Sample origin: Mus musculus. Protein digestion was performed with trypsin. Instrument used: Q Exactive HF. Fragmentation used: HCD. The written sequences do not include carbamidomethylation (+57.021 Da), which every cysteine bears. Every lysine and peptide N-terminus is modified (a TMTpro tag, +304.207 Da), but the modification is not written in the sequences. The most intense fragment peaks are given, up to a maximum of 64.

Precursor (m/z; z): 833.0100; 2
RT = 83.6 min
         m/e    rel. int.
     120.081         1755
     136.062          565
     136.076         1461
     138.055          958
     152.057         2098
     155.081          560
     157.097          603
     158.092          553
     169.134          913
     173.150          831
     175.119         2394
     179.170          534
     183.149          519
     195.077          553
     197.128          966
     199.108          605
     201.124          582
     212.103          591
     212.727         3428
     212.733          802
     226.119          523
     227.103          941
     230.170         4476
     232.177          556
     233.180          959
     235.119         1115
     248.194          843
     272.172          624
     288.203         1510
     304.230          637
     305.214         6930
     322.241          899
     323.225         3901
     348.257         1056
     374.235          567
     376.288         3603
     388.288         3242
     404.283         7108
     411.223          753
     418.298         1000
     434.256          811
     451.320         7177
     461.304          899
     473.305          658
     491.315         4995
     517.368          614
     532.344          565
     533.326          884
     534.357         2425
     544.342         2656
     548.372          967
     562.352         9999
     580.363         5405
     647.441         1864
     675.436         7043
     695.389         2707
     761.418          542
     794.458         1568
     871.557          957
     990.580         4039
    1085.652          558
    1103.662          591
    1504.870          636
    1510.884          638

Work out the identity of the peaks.
451.320 → y1 +K
580.363 → y2 +E
695.389 → y3 +D
794.458 → y4 +V
990.580 → y6 +PV
1103.662 → y7 +L
404.283 → b1 +V
491.315 → b2 +S
562.352 → b3 +A
675.436 → b4 +L
871.557 → b6 +PV
1085.652 → b8 +VD
473.305 → b2-H2O
544.342 → b3-H2O
376.288 → a1
534.357 → a3
647.441 → a4
169.134 → internal PV-CO
197.128 → internal PV
411.223 → internal PVVD
305.214 → cleaved tag

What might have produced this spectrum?
VSALPVVDEK (near certain, 99%)

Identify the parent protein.
5'-AMP-activated protein kinase subunit gamma-1 (Prkag1, O54950), residues 224 to 233.

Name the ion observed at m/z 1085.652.
m/z: 1085.652 | Ion: b8 | Description: the first 8 residues (VSALPVVD), charge 1+